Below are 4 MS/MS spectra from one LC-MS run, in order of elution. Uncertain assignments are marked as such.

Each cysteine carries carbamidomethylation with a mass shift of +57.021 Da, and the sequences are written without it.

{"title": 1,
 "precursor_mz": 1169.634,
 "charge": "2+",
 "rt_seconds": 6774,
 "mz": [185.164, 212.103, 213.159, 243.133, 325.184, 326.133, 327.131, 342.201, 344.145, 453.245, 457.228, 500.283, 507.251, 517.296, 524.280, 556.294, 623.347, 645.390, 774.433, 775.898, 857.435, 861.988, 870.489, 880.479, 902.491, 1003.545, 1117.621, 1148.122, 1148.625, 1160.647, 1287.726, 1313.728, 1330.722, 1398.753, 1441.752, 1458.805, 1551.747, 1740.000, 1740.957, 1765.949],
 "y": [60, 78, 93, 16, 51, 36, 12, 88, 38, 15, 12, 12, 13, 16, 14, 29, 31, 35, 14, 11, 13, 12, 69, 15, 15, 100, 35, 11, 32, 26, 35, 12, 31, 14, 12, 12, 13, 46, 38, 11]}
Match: VLEVDPNIQAVRTQ[Deamidated]EKEQIK
Conf.: fairly high, 85%
Runners-up: something unlisted - very low, 15%
Monoisotopic mass: 2337.2540 Da; Precursor neutral mass: 2337.253 Da
Labelled peaks:
185.16 a2
213.16 b2
325.18 PNI internal
326.13 EVD-H2O internal
327.13 DPN internal
342.20 b3
344.15 EVD internal
453.25 PNIQ internal
457.23 LEVD internal
517.30 y4
524.28 PNIQA internal
556.29 b5
623.35 PNIQAV internal
645.39 y5
774.43 y6
880.48 b8
902.49 b16-H2O^2+
1330.72 y11
1441.75 y12-NH3
1458.81 y12
1765.95 y15-NH3

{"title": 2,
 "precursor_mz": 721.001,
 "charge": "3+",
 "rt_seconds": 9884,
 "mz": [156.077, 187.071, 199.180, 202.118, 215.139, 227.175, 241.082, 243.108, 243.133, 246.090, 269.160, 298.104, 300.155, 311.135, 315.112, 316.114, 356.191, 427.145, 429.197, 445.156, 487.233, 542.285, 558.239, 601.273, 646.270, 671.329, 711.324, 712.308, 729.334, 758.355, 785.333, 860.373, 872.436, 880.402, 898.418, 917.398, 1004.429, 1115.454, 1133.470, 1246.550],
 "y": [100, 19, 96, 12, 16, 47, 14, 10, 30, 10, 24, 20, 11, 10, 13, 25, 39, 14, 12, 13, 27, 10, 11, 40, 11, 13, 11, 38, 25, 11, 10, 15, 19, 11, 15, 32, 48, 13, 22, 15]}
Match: LLEGEESR[Deamidated]LESGMQNMSIH
Conf.: high, 99%
Monoisotopic mass: 2159.9827 Da; Precursor neutral mass: 2159.981 Da
Labelled peaks:
156.08 y1
187.07 EG internal
199.18 a2
215.14 LE-CO internal
227.18 b2
243.11 QN internal
243.13 LE internal
246.09 NM internal
269.16 y2
298.10 EGE-H2O internal
300.16 LEG internal
316.11 EGE internal
356.19 y3
429.20 LEGE internal
445.16 EGEE internal
487.23 y4
542.29 b5
558.24 y10-H2O^2+
601.27 y5
671.33 b6
711.32 y6-H2O
712.31 y6-NH3
729.33 y6
758.36 b7
860.37 y7
898.42 b8-NH3
917.40 y8
1004.43 y9
1115.45 y10-H2O
1133.47 y10
1246.55 y11

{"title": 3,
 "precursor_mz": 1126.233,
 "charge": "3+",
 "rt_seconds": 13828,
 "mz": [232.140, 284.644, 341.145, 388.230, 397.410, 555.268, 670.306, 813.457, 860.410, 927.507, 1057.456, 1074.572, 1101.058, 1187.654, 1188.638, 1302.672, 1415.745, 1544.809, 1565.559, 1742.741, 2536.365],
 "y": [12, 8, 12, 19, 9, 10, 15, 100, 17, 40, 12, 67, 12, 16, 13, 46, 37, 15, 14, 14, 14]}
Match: SKPQDLTDAYGPPSNFLEIDIFNPQTVGVGR at M+1
Conf.: medium, 75%
Runners-up: SKPQDLTDAYGPPSN[Deamidated]FLEIDIFNPQTVGVGR - very low, 10%
Precursor neutral mass: 3375.677 Da (M+1 peak)
Labelled peaks (top candidate):
232.14 y2
341.15 PQD internal
388.23 y4
670.31 PQDLTD internal
813.46 y8
927.51 y9
1074.57 y10
1187.65 y11
1302.67 y12
1544.81 y14

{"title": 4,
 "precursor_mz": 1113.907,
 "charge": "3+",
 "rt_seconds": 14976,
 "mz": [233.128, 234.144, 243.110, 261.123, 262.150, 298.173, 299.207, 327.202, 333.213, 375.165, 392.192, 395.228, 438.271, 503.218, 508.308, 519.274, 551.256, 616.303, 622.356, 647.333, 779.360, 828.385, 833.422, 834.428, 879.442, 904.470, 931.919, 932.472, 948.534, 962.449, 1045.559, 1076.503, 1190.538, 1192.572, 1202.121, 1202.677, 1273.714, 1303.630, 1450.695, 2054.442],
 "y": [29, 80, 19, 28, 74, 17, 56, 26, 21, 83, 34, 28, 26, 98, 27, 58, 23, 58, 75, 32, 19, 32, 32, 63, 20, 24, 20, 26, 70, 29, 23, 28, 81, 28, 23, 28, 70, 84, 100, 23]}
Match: AAALPSPILNPDIPYNQLFINNEWQDAVSK at M+1
Conf.: fairly high, 90%
Monoisotopic mass: 3337.6983 Da; Precursor neutral mass: 3338.699 Da (M+1 peak)
Labelled peaks:
233.13 PY-CO internal
234.14 y2
243.11 NQ internal
261.12 PY internal
299.21 a4
327.20 b4
333.21 y3
375.17 PYN internal
395.23 LPSP internal
438.27 PILN internal
519.27 y5
616.30 PYNQL internal
622.36 PSPILN internal
647.33 y6
833.42 y7
834.43 y7 isotope
948.53 b10
962.45 y8
1076.50 y9
1190.54 y10
1273.71 b13
1303.63 y11
1450.70 y12

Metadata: The sample was prepared from Homo sapiens. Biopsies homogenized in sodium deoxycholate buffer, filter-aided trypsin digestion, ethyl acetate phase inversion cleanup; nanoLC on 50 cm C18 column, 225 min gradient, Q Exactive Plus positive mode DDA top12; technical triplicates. Experimental condition: material: colon mucosa biopsy; clinical group: rheumatoid arthritis, gastrointestinal healthy; method: label-free LC-MS/MS, Q Exactive Plus, positive DDA. The data were collected using HCD fragmentation.